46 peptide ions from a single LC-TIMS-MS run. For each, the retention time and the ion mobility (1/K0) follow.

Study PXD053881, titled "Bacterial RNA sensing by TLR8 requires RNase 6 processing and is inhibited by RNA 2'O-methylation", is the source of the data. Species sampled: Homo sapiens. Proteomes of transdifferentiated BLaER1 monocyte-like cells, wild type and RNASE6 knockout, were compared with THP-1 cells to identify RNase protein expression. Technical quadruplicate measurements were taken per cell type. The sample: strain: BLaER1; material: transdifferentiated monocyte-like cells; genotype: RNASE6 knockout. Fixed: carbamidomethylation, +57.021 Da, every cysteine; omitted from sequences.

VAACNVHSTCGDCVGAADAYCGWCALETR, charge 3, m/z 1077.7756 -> 1/K0 1.024, RT 63.3 min
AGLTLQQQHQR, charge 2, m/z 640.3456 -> 1/K0 0.951, RT 9.3 min
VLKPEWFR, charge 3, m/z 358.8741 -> 1/K0 0.728, RT 42.5 min
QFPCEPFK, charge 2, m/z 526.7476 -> 1/K0 0.837, RT 43.1 min
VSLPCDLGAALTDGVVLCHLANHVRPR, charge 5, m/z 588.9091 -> 1/K0 0.836, RT 83.4 min
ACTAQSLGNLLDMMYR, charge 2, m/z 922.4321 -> 1/K0 1.156, RT 86.7 min
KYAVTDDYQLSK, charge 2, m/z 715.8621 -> 1/K0 0.979, RT 26.3 min
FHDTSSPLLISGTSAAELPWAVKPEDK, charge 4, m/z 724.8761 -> 1/K0 0.976, RT 76.4 min
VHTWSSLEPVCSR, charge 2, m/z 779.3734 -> 1/K0 1.008, RT 36.1 min
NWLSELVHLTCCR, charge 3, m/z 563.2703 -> 1/K0 0.822, RT 86.3 min
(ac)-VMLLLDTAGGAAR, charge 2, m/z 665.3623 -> 1/K0 0.976, RT 47.4 min
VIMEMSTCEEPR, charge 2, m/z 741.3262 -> 1/K0 0.995, RT 36.8 min
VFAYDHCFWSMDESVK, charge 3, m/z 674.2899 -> 1/K0 0.853, RT 70.1 min
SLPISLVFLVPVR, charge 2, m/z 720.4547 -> 1/K0 1.003, RT 91.9 min
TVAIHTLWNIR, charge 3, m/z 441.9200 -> 1/K0 0.765, RT 58.3 min
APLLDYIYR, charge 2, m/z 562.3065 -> 1/K0 0.885, RT 70.0 min
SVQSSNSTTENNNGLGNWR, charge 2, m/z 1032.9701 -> 1/K0 1.129, RT 30.6 min
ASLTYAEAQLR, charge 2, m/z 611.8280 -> 1/K0 0.921, RT 39.5 min
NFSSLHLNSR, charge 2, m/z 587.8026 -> 1/K0 0.909, RT 24.3 min
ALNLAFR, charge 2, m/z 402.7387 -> 1/K0 0.726, RT 45.1 min
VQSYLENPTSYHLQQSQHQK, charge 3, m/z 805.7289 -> 1/K0 0.963, RT 34.3 min
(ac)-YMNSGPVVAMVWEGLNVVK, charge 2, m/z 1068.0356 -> 1/K0 1.213, RT 95.3 min
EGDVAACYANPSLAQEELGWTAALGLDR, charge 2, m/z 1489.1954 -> 1/K0 1.437, RT 89.4 min
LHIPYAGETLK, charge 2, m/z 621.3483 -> 1/K0 0.935, RT 45.4 min
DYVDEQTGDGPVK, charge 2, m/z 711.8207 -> 1/K0 0.976, RT 25.4 min
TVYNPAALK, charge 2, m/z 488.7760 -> 1/K0 0.832, RT 26.1 min
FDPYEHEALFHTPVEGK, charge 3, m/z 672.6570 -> 1/K0 0.876, RT 52.7 min
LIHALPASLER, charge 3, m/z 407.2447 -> 1/K0 0.761, RT 39.1 min
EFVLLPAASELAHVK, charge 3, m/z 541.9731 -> 1/K0 0.868, RT 76.9 min
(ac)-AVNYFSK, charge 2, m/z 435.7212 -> 1/K0 0.792, RT 6.8 min
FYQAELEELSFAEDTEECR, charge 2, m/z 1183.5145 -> 1/K0 1.229, RT 77.9 min
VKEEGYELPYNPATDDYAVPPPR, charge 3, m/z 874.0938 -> 1/K0 0.938, RT 64.2 min
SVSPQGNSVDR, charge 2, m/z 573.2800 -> 1/K0 0.874, RT 7.3 min
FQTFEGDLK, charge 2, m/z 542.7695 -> 1/K0 0.865, RT 40.9 min
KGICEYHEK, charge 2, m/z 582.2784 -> 1/K0 0.884, RT 3.2 min
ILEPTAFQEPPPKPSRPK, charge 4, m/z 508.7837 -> 1/K0 0.782, RT 36.0 min
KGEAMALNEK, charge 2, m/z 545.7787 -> 1/K0 0.879, RT 7.7 min
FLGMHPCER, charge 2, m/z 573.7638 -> 1/K0 0.893, RT 22.0 min
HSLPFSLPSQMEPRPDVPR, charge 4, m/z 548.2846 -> 1/K0 0.862, RT 64.8 min
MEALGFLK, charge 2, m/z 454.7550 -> 1/K0 0.782, RT 61.9 min
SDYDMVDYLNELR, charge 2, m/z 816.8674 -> 1/K0 1.038, RT 82.6 min
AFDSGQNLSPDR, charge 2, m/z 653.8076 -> 1/K0 0.928, RT 23.6 min
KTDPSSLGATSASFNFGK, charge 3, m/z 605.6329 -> 1/K0 0.805, RT 48.4 min
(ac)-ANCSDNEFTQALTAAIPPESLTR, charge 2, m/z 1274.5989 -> 1/K0 1.310, RT 85.6 min
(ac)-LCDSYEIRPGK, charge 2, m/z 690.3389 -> 1/K0 0.958, RT 33.0 min
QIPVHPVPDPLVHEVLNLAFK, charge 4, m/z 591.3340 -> 1/K0 0.923, RT 86.4 min